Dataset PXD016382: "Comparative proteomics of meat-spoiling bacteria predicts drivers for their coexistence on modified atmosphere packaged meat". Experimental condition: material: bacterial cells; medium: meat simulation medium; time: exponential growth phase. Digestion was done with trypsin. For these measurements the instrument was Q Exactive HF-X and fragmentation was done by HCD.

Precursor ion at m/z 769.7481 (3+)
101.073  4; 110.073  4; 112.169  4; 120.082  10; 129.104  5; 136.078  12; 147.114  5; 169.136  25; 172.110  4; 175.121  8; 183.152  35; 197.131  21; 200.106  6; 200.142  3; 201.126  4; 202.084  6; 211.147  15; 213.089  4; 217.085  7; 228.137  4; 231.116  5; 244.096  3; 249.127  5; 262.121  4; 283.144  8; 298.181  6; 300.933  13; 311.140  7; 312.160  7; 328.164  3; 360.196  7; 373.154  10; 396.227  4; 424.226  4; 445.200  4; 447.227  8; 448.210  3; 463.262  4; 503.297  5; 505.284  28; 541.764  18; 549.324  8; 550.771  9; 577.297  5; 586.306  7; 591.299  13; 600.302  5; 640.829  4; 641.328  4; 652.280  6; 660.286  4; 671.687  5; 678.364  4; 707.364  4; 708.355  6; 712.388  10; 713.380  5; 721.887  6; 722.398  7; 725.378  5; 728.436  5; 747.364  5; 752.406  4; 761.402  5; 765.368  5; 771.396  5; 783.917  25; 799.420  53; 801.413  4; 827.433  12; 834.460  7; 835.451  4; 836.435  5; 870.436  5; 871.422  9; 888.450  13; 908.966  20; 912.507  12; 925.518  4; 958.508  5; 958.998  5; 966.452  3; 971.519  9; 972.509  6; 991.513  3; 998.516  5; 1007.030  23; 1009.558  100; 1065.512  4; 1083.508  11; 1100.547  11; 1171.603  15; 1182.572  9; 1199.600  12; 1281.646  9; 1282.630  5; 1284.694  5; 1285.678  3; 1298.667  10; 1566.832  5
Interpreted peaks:
y1+	175.12
y4+	549.32
y5+	712.39
y6+	799.42
y7+	912.51
y8+	1009.56
y8++	505.28
b2+	200.11
b3+	328.16
b6+	725.38
b7+	888.45
b9++	550.77
b10+	1199.60
b10++	600.30
b11+	1298.67
b3-NH3+	311.14
b4-NH3+	424.23
b6-H2O+	707.36
b6-NH3+	708.36
b7-H2O+	870.44
b7-NH3+	871.42
b9-NH3+	1083.51
b9-H2O++	541.76
b10-NH3+	1182.57
b10-H2O++	591.30
b11-NH3+	1281.65
b11-H2O++	640.83
b11-NH3++	641.33
a1+	101.07
a2+	172.11
a10+	1171.60
internal-VP-CO	169.14
internal-PI-CO	183.15
internal-VP	197.13
internal-NI-CO	200.14
internal-IS	201.13
internal-PI	211.15
internal-PD	213.09
internal-NI	228.14
internal-FN	262.12
internal-PIS	298.18
internal-PDV	312.16
immonium H	110.07
immonium F	120.08
immonium Y	136.08
Best candidate: QAQIFHYPDVVPISYFNIR - very high, 99%
Mods: none; Chemical formula: C110H159N27O28; Calculated monoisotopic mass: 2306.1848 Da; Precursor error: +16.3 ppm; Share of listed intensity explained: 61%; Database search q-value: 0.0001; Taxon: Leuconostoc gelidum; Neutral mass: 2306.222 Da; Stretches of unproven order: Q1-A2, I4-H6, P8-D9, F16-I18